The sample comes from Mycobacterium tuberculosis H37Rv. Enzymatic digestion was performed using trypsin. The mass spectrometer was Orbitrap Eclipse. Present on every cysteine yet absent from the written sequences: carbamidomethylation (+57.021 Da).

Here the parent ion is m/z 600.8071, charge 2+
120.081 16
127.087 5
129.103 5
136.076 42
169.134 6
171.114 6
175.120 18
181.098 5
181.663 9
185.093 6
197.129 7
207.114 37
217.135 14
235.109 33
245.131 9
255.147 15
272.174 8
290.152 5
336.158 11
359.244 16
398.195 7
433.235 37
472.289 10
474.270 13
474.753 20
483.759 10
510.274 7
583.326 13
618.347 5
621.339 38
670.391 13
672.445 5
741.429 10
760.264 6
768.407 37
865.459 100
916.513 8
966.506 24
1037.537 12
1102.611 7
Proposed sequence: YATPFFDALR
Posterior probability: 99%
Formula: C58H81N13O15; Theoretical neutral mass: 1199.5975 Da; Precursor mass error: +1.8 ppm; Cleavages seen: 7 of 9; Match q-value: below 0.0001; Organism: Mycobacterium tuberculosis; Measured neutral mass: 1199.600 Da
Assigned peaks: Imm-F 120.08; Imm-Y 136.08; y1 175.12; a2 207.11; int(PF-CO) 217.14; b2 235.11; int(PF) 245.13; b3 336.16; y3 359.24; y7^2+ 433.24; y4 474.27; y8-H2O^2+ 474.75; y8^2+ 483.76; y9-H2O^2+ 510.27; y5 621.34; y6 768.41; y7 865.46; y8 966.51